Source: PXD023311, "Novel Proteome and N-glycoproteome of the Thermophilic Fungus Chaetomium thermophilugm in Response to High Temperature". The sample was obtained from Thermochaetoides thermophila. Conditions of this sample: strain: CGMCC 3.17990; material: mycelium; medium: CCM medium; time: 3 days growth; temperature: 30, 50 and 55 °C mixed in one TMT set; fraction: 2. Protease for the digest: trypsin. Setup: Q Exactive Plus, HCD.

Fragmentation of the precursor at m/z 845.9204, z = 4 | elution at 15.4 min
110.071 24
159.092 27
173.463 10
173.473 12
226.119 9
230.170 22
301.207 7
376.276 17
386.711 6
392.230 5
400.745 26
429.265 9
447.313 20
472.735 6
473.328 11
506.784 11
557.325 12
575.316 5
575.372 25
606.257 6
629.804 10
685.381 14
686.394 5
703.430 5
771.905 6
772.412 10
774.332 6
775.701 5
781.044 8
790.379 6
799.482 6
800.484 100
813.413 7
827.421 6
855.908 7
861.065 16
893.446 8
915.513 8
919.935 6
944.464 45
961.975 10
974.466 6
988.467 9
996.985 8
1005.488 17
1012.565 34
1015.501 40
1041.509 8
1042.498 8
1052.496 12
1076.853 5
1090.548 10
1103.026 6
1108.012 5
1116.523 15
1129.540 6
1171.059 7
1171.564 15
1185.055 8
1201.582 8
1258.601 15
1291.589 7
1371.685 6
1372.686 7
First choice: (tmt)-AQQQSGDAWGISHDQHQQHPDPQQAK(tmt) - almost certain
Modifications: a TMT 6/10/11-plex tag on the N-terminus and a TMT 6/10/11-plex tag on K26
Precursor error: +2.3 ppm
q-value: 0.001
Peak identities: 110.071: immonium H, 159.092: immonium W, 226.119: int PQ, 230.170: intact tag, 301.207: b1, 376.276: y1, 392.230: y5-NH3^2, 400.745: y5^2, 429.265: b2, 447.313: y2, 506.784: y7^2, 557.325: b3, 575.316: y8^2, 575.372: y3, 685.381: b4, 703.430: y4, 771.905: y11^2, 772.412: b5, 800.484: y5, 827.421: y12-NH3^2, 855.908: b14^2, 861.065: b21^3, 893.446: y13^2, 915.513: y6, 919.935: b15^2, 944.464: b7, 961.975: y14^2, 988.467: b16^2, 996.985: y15-NH3^2, 1005.488: y15^2, 1012.565: y7, 1015.501: b8, 1052.496: b17^2, 1090.548: y17^2, 1108.012: b18-NH3^2, 1116.523: b18^2, 1185.055: b19^2, 1201.582: b9, 1258.601: b10, 1371.685: b11, 1372.686: b11 isotope